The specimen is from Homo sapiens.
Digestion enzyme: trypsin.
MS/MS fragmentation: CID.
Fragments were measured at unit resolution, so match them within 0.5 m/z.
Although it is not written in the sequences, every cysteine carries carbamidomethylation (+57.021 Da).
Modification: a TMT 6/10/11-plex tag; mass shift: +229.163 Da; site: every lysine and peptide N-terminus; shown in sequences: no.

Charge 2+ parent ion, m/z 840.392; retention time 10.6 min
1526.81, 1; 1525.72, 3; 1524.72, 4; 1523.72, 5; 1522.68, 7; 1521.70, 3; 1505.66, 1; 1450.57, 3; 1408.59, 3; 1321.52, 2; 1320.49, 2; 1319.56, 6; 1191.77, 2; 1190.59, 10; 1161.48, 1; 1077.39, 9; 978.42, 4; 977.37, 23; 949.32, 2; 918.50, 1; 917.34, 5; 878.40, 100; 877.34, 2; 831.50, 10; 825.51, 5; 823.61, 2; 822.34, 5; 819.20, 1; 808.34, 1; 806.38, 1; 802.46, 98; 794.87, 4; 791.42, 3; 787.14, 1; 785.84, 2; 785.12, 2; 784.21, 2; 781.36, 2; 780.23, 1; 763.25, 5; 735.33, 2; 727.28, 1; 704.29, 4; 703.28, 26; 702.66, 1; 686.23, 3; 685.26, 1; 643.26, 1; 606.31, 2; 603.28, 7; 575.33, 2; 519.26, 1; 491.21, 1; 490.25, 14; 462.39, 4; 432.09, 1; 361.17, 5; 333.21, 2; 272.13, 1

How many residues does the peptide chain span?
12 residues.

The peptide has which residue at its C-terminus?
That is arginine (R).

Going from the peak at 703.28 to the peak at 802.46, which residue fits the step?
The peaks are 99.18 apart, matching valine (V) with residue mass 99.07.

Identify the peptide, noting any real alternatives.
MELCDVPSCSPR (99%)

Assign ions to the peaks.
[(878.40, "b5"), (802.46, "y7"), (703.28, "y6"), (977.37, "b6"), (490.25, "b2"), (1190.59, "y10"), (831.50, "precursor-18^2"), (1077.39, "y9"), (603.28, "b3"), (1319.56, "y11"), (361.17, "b1"), (763.25, "b4"), (917.34, "y8"), (978.42, "b6 isotope"), (704.29, "y6 isotope"), (686.23, "y6-17"), (1408.59, "b10"), (333.21, "a1"), (575.33, "a3"), (1320.49, "y11 isotope"), (1191.77, "y10 isotope"), (491.21, "b2 isotope"), (1161.48, "b8"), (1505.66, "b11"), (272.13, "y2"), (918.50, "y8 isotope")]